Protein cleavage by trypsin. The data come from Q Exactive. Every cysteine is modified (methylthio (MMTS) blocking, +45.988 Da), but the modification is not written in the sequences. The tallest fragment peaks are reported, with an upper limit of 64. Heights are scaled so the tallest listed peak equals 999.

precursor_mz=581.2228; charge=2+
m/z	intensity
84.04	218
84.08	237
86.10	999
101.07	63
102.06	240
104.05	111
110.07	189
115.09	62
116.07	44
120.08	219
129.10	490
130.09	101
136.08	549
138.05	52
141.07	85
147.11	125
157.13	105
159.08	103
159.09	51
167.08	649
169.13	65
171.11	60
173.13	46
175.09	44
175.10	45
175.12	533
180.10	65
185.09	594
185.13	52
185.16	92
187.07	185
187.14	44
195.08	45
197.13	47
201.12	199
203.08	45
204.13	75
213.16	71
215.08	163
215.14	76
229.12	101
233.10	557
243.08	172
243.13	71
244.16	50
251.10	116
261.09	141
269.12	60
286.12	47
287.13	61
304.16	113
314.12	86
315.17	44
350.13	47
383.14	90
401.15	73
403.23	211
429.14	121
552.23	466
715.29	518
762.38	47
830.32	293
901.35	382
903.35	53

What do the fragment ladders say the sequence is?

The precursor is at m/z 581.2228, its charge is 2+, and its neutral mass is 1160.431 Da.

In the y series, reading runs from the C-terminus and begins at water plus a proton (19.018):
y1 175.12: +156.10 = R
y2 304.16: +129.04 = E
y3 403.23: +99.07 = V
y4 552.23: +149.00 = C(+45.99)
y5 715.29: +163.06 = Y
y6 830.32: +115.03 = D
y7 901.35: +71.03 = A
From the last y ion to the intact peptide (MH+): 260.09 = a gap that fits E + M (order open)

That gives <260.09>ADYCVER; these steps do not settle the rest.

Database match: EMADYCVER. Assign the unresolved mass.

EM weighs 260.083, for the gap of 260.09.
The peptide's calculated mass is 1160.430 Da.

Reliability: confident
Ion assignments:
- y(1)+ +R, 175.12
- y(2)+ +E, 304.16
- y(3)+ +V, 403.23
- y(4)+ +C, 552.23
- y(5)+ +Y, 715.29
- y(6)+ +D, 830.32
- y(7)+ +A, 901.35
- b(2)+ +EM, 261.09
- y(2)-NH3+, 287.13
- b(2)-H2O+, 243.08
- b(3)-H2O+, 314.12
- b(4)-H2O+, 429.14
- a(1)+, 102.06
- a(2)+, 233.10
- internal-AD-CO, 159.08
- internal-MA-CO, 175.09
- internal-AD, 187.07
- internal-VE-CO, 201.12
- internal-MA, 203.08
- internal-VE, 229.12
- internal-ADY, 350.13
- imm. E-H2O, 84.04
- imm. M, 104.05
- imm. Y, 136.08